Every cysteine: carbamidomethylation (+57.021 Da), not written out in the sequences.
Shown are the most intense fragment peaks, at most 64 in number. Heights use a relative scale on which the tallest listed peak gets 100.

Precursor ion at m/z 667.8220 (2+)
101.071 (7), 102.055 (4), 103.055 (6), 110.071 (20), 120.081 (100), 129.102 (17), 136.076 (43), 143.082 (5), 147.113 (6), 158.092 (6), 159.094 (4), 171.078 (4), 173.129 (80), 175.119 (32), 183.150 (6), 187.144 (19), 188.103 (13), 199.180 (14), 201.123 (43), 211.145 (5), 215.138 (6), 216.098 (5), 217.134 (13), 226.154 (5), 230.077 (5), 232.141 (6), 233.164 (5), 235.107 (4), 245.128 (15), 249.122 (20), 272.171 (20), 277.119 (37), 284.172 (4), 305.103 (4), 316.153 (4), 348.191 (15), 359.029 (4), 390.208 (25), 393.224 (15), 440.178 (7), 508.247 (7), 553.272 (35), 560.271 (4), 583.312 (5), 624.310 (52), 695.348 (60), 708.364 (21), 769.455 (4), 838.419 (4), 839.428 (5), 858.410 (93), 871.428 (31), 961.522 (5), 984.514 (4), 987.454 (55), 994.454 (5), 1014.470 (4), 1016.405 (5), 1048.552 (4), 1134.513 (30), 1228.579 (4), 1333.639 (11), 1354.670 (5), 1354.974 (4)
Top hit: SLFEYAAYGTGR
Match confidence: 99%
Not ruled out: none
Modified residues: none; Matched intensity: 68%; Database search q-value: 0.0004; Protein: DUF1682 domain-containing protein (BJF96_g9128, A0A2J8EDF4); Species: Verticillium dahliae
Peak annotations: {"Imm-E": 102.06, "Imm-F": 120.08, "Imm-Y": 136.08, "internal-AA": 143.08, "y1-NH3": 158.09, "a2": 173.13, "y1": 175.12, "b2": 201.12, "internal-GTG": 216.10, "y2": 232.14, "internal-YA": 235.11, "internal-FE-CO": 249.12, "internal-FE": 277.12, "b3": 348.19, "y4": 390.21, "internal-FEY": 440.18, "y5": 553.27, "y6": 624.31, "y7": 695.35, "y8": 858.41, "y9": 987.45, "y10": 1134.51}

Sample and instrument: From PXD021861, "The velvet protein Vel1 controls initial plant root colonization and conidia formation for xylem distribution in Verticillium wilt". In terms of species, the sample is from Verticillium dahliae JR2. The sample: strain: JR2; material: mycelium; medium: potato dextrose medium; time: 72 h growth; extract: GFP-Trap affinity pull-down. Peptides were generated by digestion with trypsin. Instrument | Q Exactive HF. Multiply charged fragments may be listed at their singly charged m/z, since the data were charge-deconvoluted.